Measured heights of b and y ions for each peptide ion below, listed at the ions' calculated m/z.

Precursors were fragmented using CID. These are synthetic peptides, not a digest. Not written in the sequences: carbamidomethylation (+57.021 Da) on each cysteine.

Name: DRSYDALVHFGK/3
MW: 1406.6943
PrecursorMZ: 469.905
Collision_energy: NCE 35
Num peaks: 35
136.571 1 b2^2+
147.113 2 y1
176.105 1 y3^2+
180.087 1 b3^2+
204.134 4 y2
244.634 19 y4^2+
261.619 1 b4^2+
272.135 2 b2
294.169 28 y5^2+
319.132 3 b5^2+
351.203 49 y3
354.651 7 b6^2+
359.167 2 b3
386.229 54 y7^2+
411.193 9 b7^2+
443.743 2 y8^2+
460.727 3 b8^2+
488.262 72 y4
522.231 9 b4
525.274 1 y9^2+
529.257 18 b9^2+
568.790 2 y10^2+
587.330 100 y5
602.791 5 b10^2+
631.302 8 b11^2+
637.258 61 b5
646.841 1 y11^2+
700.414 17 y6
708.295 82 b6
771.451 4 y7
821.379 47 b7
886.478 1 y8
920.447 15 b8
1049.542 1 y9
1057.506 1 b9

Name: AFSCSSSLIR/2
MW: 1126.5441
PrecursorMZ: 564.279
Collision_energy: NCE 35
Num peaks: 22
175.119 8 y1
219.113 22 b2
288.179 17 y5^2+
288.203 17 y2
306.145 14 b3
331.695 1 y6^2+
401.287 9 y3
411.711 4 y7^2+
455.227 65 y8^2+
466.175 6 b4
488.319 12 y4
528.761 20 y9^2+
553.208 6 b5
575.351 18 y5
640.240 9 b6
662.383 41 y6
727.272 4 b7
822.414 30 y7
840.356 8 b8
909.446 100 y8
953.440 23 b9
1056.514 1 y9

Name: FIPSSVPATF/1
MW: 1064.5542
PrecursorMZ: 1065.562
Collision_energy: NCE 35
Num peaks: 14
338.171 1 y3
358.213 1 b3
435.224 49 y4
445.245 1 b4
532.277 2 b5
534.292 6 y5
621.324 1 y6
631.345 43 b6
708.356 1 y7
728.398 1 b7
799.435 5 b8
805.409 100 y8
900.483 23 b9
918.493 9 y9

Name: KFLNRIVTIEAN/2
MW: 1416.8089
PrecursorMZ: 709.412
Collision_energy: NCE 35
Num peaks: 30
204.098 1 y2
276.171 2 b2
333.140 8 y3
386.745 1 b6^2+
389.255 1 b3
436.279 2 b7^2+
446.225 4 y4
458.267 1 y8^2+
486.803 8 b8^2+
503.298 1 b4
515.288 1 y9^2+
543.345 38 b9^2+
547.272 13 y5
571.830 1 y10^2+
607.866 74 b10^2+
643.385 100 b11^2+
645.364 4 y11^2+
646.341 4 y6
659.399 7 b5
759.425 2 y7
772.483 12 b6
871.551 56 b7
915.526 2 y8
972.599 12 b8
1029.569 4 y9
1085.683 45 b9
1142.653 7 y10
1214.726 9 b10
1285.763 3 b11
1289.721 12 y11

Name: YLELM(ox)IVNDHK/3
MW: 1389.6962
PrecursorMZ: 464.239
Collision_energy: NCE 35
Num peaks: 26
142.589 1 y2^2+
147.113 3 y1
200.103 1 y3^2+
257.124 2 y4^2+
277.155 66 b2
284.172 8 y2
306.659 3 y5^2+
363.201 4 y6^2+
399.199 3 y3
406.197 11 b3
436.718 16 y7^2+
493.260 64 y8^2+
513.242 38 y4
519.281 6 b4
612.310 24 y5
614.324 100 y10^2+
622.803 2 b10^2+
666.317 15 b5
725.394 16 y6
779.401 18 b6
872.429 4 y7
878.469 1 b7
985.514 1 y8
992.512 1 b8
1107.539 1 b9
1114.556 1 y9

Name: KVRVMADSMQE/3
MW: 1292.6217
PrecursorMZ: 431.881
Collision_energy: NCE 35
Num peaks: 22
148.060 22 y1
228.171 1 b2
242.174 1 b4^2+
276.119 9 y2
307.694 1 b5^2+
343.213 1 b6^2+
384.272 1 b3
400.726 2 b7^2+
407.159 1 y3
444.242 3 b8^2+
483.340 1 b4
494.192 1 y4
509.762 88 b9^2+
533.736 2 y9^2+
573.792 100 b10^2+
583.271 12 y10^2+
609.218 1 y5
614.381 1 b5
680.256 1 y6
685.418 1 b6
887.477 1 b8
1018.517 1 b9

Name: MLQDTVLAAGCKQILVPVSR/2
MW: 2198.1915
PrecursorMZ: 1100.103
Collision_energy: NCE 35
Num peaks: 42
361.219 1 y3
373.190 3 b3
458.272 100 y4
488.217 7 b4
557.341 24 y5
589.265 5 b5
600.350 2 y10^2+
664.379 5 y12^2+
670.425 44 y6
688.333 5 b6
699.898 3 y13^2+
756.440 13 y14^2+
765.394 5 b14^2+
783.509 31 y7
801.417 13 b7
821.936 8 b15^2+
856.498 30 y16^2+
871.471 10 b16^2+
872.455 11 b8
911.567 37 y8
943.492 16 b9
969.531 6 b18^2+
1000.513 8 b10
1013.047 10 b19^2+
1034.583 3 y19^2+
1039.662 17 y9
1160.544 4 b11
1199.693 19 y10
1256.714 84 y11
1288.639 6 b12
1327.751 62 y12
1398.789 72 y13
1416.697 18 b13
1511.873 53 y14
1529.781 19 b14
1610.941 9 y15
1642.865 16 b15
1711.989 4 y16
1741.934 52 b16
1827.016 3 y17
1838.987 3 b17
1938.055 4 b18

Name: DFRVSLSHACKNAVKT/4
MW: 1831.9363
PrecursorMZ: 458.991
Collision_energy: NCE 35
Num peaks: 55
174.118 1 y3^2+
210.106 2 b3^2+
248.160 14 y2
259.640 2 b4^2+
263.103 3 b2
266.658 10 y5^2+
274.150 1 y7^3+
297.829 3 y8^3+
303.156 10 b5^2+
343.515 32 y9^3+
347.229 14 y3
359.698 6 b6^2+
372.526 26 y10^3+
391.854 5 b10^3+
403.214 12 b7^2+
410.220 20 y11^3+
410.721 20 y7^2+
418.266 35 y4
419.204 29 b3
434.552 29 b11^3+
439.231 40 y12^3+
446.239 86 y8^2+
471.743 13 b8^2+
472.254 21 y13^3+
472.566 21 b12^3+
496.246 14 b13^3+
507.262 18 b9^2+
514.769 34 y9^2+
518.272 23 b4
524.288 28 y14^3+
529.268 15 b14^3+
532.309 26 y5
558.285 36 y10^2+
573.310 21 y15^3+
587.277 56 b10^2+
605.304 28 b5
614.827 11 y11^2+
651.325 100 b11^2+
658.343 10 y12^2+
660.404 5 y6
708.346 5 b12^2+
718.388 21 b6
743.865 6 b13^2+
785.928 6 y14^2+
793.399 24 b14^2+
805.420 21 b7
820.435 2 y7
857.446 1 b15^2+
859.462 1 y15^2+
891.472 2 y8
942.479 2 b8
1013.516 3 b9
1028.531 1 y9
1115.563 1 y10
1173.547 1 b10

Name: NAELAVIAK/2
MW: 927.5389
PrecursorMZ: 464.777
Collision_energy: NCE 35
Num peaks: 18
147.113 2 y1
186.087 41 b2
218.150 11 y2
251.173 1 y5^2+
315.130 31 b3
331.234 19 y3
372.237 3 y7^2+
407.755 10 y8^2+
428.214 24 b4
430.302 17 y4
499.251 9 b5
501.340 44 y5
598.320 11 b6
614.424 72 y6
711.404 10 b7
743.466 100 y7
782.441 4 b8
814.503 4 y8

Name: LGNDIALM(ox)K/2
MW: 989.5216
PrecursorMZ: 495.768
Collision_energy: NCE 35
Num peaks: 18
147.113 2 y1
171.113 7 b2
285.156 7 b3
294.148 17 y2
296.180 1 y5^2+
400.183 32 b4
407.232 26 y3
410.715 28 y7^2+
439.226 5 y8^2+
478.269 100 y4
513.267 13 b5
584.304 9 b6
591.353 50 y5
697.388 5 b7
706.380 30 y6
820.423 40 y7
844.423 8 b8
877.445 35 y8